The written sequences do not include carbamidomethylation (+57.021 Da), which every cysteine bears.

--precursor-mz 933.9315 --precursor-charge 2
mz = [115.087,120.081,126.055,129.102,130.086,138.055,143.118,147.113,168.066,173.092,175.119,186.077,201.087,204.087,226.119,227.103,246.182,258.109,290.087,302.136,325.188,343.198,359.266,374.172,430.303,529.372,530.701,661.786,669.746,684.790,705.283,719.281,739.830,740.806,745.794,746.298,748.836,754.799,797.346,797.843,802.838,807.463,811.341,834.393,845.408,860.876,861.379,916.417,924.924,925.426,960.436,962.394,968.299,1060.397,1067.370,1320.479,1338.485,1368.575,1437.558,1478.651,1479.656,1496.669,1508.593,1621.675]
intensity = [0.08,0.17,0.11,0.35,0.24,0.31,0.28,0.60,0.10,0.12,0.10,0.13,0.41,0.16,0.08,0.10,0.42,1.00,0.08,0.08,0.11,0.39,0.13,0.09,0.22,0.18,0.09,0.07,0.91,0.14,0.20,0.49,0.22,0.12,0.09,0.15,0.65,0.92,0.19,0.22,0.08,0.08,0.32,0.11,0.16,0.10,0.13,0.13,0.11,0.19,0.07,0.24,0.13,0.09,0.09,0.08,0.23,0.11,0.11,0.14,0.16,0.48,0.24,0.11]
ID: AEGIPEFYDYDVALVK with a potassium ion in place of a proton (+37.956 Da) (unlocalised)
Estimated probability: 90%
Ion assignments:
  120.081 imm. F
  129.102 y1-H2O
  130.086 y1-NH3
  147.113 y1
  173.092 a2
  201.087 b2
  227.103 internal PE
  246.182 y2
  258.109 b3
  359.266 y3
  374.172 internal PEF
  430.303 y4
  529.372 y5
  739.830 y12-H2O++
  748.836 y12++
  807.463 y7
  924.924 prec-H2O++
  925.426 prec-NH3++
  960.436 y8
  1060.397 b9
  1320.479 b11-H2O
  1338.485 b11
  1437.558 b12
  1478.651 y12-H2O
  1479.656 y12-NH3
  1496.669 y12
  1508.593 b13
  1621.675 b14

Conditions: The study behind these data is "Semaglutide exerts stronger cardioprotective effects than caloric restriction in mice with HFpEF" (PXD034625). Material from Mus musculus was analysed. Recorded for this sample: material: blood plasma. The proteins had been digested by trypsin. Ions fragmented via HCD.